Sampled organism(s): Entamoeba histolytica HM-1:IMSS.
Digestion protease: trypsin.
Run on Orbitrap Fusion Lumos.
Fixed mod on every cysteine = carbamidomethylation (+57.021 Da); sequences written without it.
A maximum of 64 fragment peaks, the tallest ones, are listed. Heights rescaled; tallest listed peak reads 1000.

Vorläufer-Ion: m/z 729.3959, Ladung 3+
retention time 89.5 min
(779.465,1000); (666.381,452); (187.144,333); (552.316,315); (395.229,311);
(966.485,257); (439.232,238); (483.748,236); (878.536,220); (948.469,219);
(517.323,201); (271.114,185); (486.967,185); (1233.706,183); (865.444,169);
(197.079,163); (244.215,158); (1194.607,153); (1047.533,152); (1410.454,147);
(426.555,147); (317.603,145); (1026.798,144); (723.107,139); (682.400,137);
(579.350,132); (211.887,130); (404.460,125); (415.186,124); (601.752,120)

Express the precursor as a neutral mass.
Take the m/z, subtract 1.00728, multiply what remains by 3, and you get 2185.166 Da.

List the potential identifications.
{"TISHLPTDTVENVISALFTK": "99%"}

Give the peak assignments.
  779.465 y7
  666.381 y6
  187.144 a2
  552.316 b5
  395.229 y3
  966.485 b9
  439.232 b4
  483.748 b9^2+
  878.536 y8
  948.469 b9-H2O
  865.444 b8
  1194.607 b11
  1047.533 b10-H2O
  579.350 y5

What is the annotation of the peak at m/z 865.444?
The ion b8 accounts for m/z 865.444: the first 8 residues (TISHLPTD), charge 1+.

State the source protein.
phosphatidylinositol 3-kinase (EHI_095130, C4M4S6), residues 261 to 280.